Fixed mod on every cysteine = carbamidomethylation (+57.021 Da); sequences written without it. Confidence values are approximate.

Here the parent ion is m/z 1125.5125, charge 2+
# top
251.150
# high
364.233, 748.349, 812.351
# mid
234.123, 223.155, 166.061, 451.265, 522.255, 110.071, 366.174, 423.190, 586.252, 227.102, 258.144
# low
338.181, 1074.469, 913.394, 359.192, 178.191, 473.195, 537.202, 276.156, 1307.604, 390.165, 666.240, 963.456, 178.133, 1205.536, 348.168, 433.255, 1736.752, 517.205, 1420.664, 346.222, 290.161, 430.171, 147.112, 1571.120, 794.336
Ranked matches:
1. LHISPSNMTNQNTPEYM(+15.99)EK - very high
Modifications: oxidation on M17
Molecular formula: C94H148N26O34S2
Calculated monoisotopic mass: 2249.0093 Da
Matched intensity: 80%
Backbone bonds with an ion: 9 of 18
Measured neutral mass: 2249.010 Da
Peaks accounted for: y1 = 147.11; y2 = 276.16; y3 = 423.19; y4 = 586.25; y6 = 812.35; y7 = 913.39; b2 = 251.15; b3 = 364.23; b4 = 451.27; y2-H2O = 258.14; y3-CH4SO = 359.19; y4-CH4SO = 522.26; y6-CH4SO = 748.35; y6-H2O = 794.34; y10-CH4SO = 1205.54; b3-H2O = 346.22; b4-H2O = 433.26; b13-H2O = 1420.66; a2 = 223.16; PE internal = 227.10; HIS internal = 338.18; PEY internal = 390.17; PSNM internal = 430.17; PEYM(+15.99) internal = 537.20; PEYM(+15.99)E internal = 666.24; Imm-H = 110.07

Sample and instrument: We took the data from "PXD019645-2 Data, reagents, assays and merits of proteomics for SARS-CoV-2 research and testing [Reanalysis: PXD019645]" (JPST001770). The sample was digested using trypsin. For these measurements the instrument was Orbitrap Fusion Lumos.